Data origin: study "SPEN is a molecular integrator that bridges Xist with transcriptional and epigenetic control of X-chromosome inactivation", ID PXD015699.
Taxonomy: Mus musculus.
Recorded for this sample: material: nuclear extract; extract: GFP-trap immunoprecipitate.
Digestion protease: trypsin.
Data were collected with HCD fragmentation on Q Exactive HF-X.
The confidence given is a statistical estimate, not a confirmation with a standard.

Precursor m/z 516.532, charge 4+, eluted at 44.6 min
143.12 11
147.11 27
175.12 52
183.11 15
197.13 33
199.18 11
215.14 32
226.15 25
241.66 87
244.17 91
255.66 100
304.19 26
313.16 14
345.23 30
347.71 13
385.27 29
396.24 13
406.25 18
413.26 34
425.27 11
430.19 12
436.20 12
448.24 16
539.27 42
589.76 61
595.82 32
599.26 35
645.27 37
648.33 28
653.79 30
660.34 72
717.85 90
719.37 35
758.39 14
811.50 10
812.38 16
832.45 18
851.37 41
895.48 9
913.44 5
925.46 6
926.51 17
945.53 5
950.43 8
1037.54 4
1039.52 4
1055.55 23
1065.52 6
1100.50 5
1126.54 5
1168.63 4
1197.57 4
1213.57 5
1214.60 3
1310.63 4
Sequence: KRGAPPSSNIEDFHGLLPK (prob. 0.99)
Modifications: none; Formula: C92H147N27O27; Theoretical neutral mass: 2062.0960 Da; Explained intensity: 32%; Cleavages seen: 10 of 18; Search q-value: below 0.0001
Assignments: 147.11: y1, 226.15: y2-H2O, 244.17: y2, 255.66: b5++, 304.19: b6++, 347.71: b7++, 385.27: a4, 396.24: b4-NH3, 406.25: y7++, 413.26: b4, 448.24: b9++, 895.48: b9, 926.51: y8, 1037.54: y9-H2O, 1055.55: y9, 1168.63: y10